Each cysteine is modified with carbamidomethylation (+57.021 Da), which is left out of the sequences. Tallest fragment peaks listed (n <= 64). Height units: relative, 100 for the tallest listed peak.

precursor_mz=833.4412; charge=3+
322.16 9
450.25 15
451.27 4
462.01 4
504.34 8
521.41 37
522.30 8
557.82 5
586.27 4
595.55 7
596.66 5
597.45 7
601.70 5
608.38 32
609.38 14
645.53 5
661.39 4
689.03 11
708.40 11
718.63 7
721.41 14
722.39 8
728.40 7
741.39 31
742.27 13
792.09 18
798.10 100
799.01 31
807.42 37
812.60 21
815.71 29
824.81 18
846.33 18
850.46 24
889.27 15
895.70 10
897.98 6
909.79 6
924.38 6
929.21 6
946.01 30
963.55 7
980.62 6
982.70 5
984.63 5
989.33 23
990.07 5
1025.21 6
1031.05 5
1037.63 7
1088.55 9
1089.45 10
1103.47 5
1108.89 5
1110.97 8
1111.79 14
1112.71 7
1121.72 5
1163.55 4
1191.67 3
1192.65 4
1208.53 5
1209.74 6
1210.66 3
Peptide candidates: {"GEHISAIVPGQSISGTLELSAQFR as its M+1 isotope": "99%"}
Explained intensity: 49%
Residues the ladder does not order: G1-I4, S5-I7, P9-Q11, G15-T16, F23-R24
Fragment ions: y(2) 322.16, y(3) 450.25, y(4) 521.41, y(5) 608.38, y(6) 721.41, y(7) 850.46, y(8) 963.55, y(10) 1121.72, y(11) 1208.53, y(12)++ 661.39, y(16)++ 846.33, y(17)++ 895.70, y(20)++ 1031.05, b(7) 708.40, b(8) 807.42, b(11) 1089.45, b(13)++ 645.53, b(14)++ 689.03, b(17)++ 824.81, b(18)++ 889.27, b(20)++ 989.33, b(22)++ 1088.55, y(4)-NH3 504.34, y(11)-NH3 1191.67, b(17)-H2O++ 815.71, y(3) iso1 451.27, y(4) iso1 522.30, y(5) iso1 609.38, y(6) iso1 722.39

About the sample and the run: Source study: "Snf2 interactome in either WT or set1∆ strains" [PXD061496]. Taxon: Saccharomyces cerevisiae. Proteolysis was carried out with trypsin. The spectra were recorded on Orbitrap Fusion. The fragment scans are low resolution (about ±0.5 m/z).